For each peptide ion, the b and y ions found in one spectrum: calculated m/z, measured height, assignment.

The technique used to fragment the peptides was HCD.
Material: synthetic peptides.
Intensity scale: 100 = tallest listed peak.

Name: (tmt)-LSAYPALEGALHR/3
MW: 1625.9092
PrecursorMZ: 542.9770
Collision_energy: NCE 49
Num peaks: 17
156.593 1 y2++
175.119 46 y1+
248.653 2 y4++
312.178 10 y2+
343.254 29 b1+
425.262 6 y3+
430.286 72 b2+
496.299 5 y4+
501.323 100 b3+
553.320 29 y5+
664.387 75 b4+
682.363 19 y6+
761.440 4 b5+
795.447 10 y7+
832.477 7 b6+
866.484 7 y8+
963.537 3 y9+

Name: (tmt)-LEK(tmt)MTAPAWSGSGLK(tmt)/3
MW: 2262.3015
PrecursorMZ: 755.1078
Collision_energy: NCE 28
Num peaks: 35
343.254 9 b1+
376.276 41 y1+
415.281 7 b3++
472.297 10 b2+
480.801 15 b4++
482.277 3 y7++
489.360 12 y2+
531.325 55 b5++
546.381 25 y3+
566.322 19 y9++
566.844 100 b6++
615.370 18 b7++
633.413 20 y4+
650.889 73 b8++
690.435 50 y5+
743.928 24 b9++
777.467 82 y6+
787.444 23 b10++
815.955 7 b11++
829.555 5 b3+
859.471 9 b12++
887.982 6 b13++
896.513 7 y13++
944.524 6 b14++
960.595 9 b4+
961.034 5 y14++
963.546 34 y7+
1034.583 17 y8+
1061.643 15 b5+
1131.636 57 y9+
1132.680 48 b6+
1202.673 8 y10+
1300.770 10 b8+
1303.721 7 y11+
1434.761 2 y12+

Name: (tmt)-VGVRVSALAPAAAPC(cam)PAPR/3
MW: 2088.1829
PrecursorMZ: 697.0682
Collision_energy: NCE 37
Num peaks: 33
172.108 6 y3++
175.119 90 y1+
272.172 30 y2+
321.218 19 b4++
329.239 29 b1+
343.209 8 y3+
386.260 28 b2+
414.269 21 b6++
440.262 71 y4+
449.787 30 b7++
485.328 33 b3+
506.329 28 b8++
541.848 74 b9++
590.374 47 b10++
600.292 17 y5+
625.893 99 b11++
661.411 56 b12++
675.353 7 y14++
696.930 47 b13++
697.345 91 y6+
768.382 38 y7+
839.419 42 y8+
898.567 20 b7+
910.456 39 y9+
1007.509 100 y10+
1011.651 19 b8+
1078.546 28 y11+
1082.688 28 b9+
1191.630 10 y12+
1262.667 9 y13+
1349.699 11 y14+
1392.852 8 b13+
1448.768 9 y15+

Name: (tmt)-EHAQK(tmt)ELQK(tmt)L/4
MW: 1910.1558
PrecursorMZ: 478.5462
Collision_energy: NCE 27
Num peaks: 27
132.102 2 y1+
248.639 19 b2++
284.158 10 b3++
309.213 3 y3++
348.187 23 b4++
351.547 24 b5+++
359.213 5 b1+
365.755 2 y4++
394.561 100 b6+++
432.255 84 b7+++
448.959 2 y7+++
472.638 14 y8+++
474.942 67 b8+++
489.360 52 y2+
496.272 33 b2+
518.324 1 y9+++
526.816 7 b5++
567.309 9 b3+
591.338 14 b6++
594.028 2 b9+++
608.905 28 y6++
617.418 49 y3+
647.880 12 b7++
672.934 20 y7++
708.453 6 y8++
730.502 12 y4+
859.545 6 y5+

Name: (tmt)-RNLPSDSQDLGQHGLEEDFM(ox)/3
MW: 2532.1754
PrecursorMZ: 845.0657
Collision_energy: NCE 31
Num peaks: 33
166.053 68 y1+
250.661 5 b2++
307.203 5 b3++
313.122 42 y2+
355.729 2 b4++
386.271 3 b1+
399.245 3 b5++
428.149 6 y3+
456.759 97 b6++
500.275 3 b7++
557.191 3 y4+
564.304 12 b8++
613.398 9 b3+
621.817 100 b9++
678.359 20 b10++
706.870 18 b11++
770.899 69 b12++
839.429 54 b13++
856.339 3 y7+
867.940 25 b14++
912.510 20 b6+
924.482 14 b15++
989.003 17 b16++
993.398 6 y8+
1053.524 14 b17++
1111.038 45 b18++
1127.601 2 b8+
1178.478 3 y10+
1184.572 9 b19++
1242.628 8 b9+
1291.562 3 y11+
1355.712 2 b10+
1540.792 3 b12+

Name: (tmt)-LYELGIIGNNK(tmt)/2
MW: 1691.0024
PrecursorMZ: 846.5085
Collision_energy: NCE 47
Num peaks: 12
343.254 100 b1+
376.276 28 y1+
490.319 13 y2+
506.318 42 b2+
604.362 6 y3+
635.360 60 b3+
661.383 13 y4+
748.444 16 b4+
774.467 7 y5+
805.466 33 b5+
918.550 4 b6+
944.573 2 y7+

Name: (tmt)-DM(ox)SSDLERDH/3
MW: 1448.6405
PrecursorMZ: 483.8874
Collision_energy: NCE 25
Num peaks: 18
156.077 36 y1+
214.106 14 y3++
335.169 100 y5++
345.197 16 b1+
392.683 26 y6++
427.205 25 y3+
436.199 25 y7++
492.233 30 b2+
556.247 77 y4+
579.265 29 b3+
590.279 13 b8++
647.793 63 b9++
666.297 11 b4+
669.331 43 y5+
781.324 95 b5+
784.358 56 y6+
871.390 11 y7+
894.408 7 b6+